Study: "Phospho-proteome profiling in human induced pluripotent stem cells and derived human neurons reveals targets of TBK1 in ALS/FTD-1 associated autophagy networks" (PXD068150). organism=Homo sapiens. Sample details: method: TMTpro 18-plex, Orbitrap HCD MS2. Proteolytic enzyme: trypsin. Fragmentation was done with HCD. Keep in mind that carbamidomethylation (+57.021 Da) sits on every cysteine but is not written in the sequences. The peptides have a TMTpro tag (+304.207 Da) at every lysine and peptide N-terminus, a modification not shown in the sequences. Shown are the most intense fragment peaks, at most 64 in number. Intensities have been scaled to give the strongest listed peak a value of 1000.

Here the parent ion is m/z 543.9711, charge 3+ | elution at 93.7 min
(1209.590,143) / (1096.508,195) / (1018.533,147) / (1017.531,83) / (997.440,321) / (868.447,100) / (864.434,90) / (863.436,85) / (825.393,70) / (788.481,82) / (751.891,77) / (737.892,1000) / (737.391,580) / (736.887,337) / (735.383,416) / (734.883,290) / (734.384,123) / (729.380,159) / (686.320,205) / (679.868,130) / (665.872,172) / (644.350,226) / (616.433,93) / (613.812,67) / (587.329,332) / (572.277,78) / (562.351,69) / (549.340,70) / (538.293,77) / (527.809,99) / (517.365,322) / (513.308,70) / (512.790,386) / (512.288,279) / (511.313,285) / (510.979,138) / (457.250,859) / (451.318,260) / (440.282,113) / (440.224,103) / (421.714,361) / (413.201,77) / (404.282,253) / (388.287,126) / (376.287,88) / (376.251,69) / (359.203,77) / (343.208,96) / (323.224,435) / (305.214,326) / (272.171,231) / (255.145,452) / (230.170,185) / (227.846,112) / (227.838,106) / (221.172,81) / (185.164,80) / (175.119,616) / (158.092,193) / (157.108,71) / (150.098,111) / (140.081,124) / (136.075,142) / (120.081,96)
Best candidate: VLVGDRNDNAPR (99%)
Modifications: only the fixed ones; Chemical formula: C62[13C]7H117N21[15N]2O22; Calculated mass: 1628.8919 Da; Matched intensity: 46%; Backbone bonds with an ion: 10 of 11; Observed mass: 1628.891 Da
Matched peaks: y1-H2O (157.108), y1-NH3 (158.092), y1 (175.119), y2-NH3 (255.145), y2 (272.171), tag ion (305.214), y3 (343.208), a1 (376.287), b1 (404.282), y7-NH3²⁺ (413.201), y7²⁺ (421.714), y4-NH3 (440.224), y4 (457.250), b2 (517.365), p-NH3³⁺ (538.293), y5 (572.277), b8²⁺ (587.329), y11²⁺ (613.812), b3 (616.433), b9²⁺ (644.350), b10²⁺ (679.868), y6 (686.320), b5 (788.481), y7-NH3 (825.393), y9-NH3 (997.440), y10-NH3 (1096.508), y11-NH3 (1209.590)